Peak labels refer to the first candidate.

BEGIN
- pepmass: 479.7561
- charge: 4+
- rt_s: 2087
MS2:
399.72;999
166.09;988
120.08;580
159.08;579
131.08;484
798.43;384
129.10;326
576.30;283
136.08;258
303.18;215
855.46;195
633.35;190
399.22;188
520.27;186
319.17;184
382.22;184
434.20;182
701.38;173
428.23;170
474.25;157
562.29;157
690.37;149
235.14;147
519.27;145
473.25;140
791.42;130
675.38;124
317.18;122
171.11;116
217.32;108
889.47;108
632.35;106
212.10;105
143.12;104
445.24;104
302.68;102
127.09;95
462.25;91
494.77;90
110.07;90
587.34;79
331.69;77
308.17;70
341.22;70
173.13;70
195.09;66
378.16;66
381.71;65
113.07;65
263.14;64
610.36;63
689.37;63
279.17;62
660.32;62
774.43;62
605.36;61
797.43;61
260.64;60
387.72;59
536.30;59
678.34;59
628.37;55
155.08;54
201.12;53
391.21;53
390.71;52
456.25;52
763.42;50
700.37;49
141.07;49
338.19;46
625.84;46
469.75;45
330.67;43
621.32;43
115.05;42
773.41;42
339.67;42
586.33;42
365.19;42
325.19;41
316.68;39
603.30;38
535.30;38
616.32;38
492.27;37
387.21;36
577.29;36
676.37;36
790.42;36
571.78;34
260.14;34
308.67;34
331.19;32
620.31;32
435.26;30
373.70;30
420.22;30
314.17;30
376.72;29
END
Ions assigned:
319.17 → y3
434.20 → y4
562.29 → y5
675.38 → y6
338.19 → y6^2
387.72 → y7^2
889.47 → y8
445.24 → y8^2
494.77 → y9^2
576.30 → y10^2
625.84 → y11^2
676.37 → y12^2
571.78 → b10^2
621.32 → b11^2
790.42 → b14-18^2
136.08 → imm Y
Top hit: VKDLATVYVDVLKDSGR, carrying a potassium ion in place of a proton (+37.956 Da) at an undetermined site
Est. probability: 0.90
Organism: Homo sapiens
Measured neutral mass: 1914.995 Da

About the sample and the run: Sampled organism(s): Homo sapiens. The sample: material: HDL from plasma; clinical group: hemodialysis, non-diabetic. Peptides were generated by digestion with trypsin. Spectra were acquired on Q Exactive.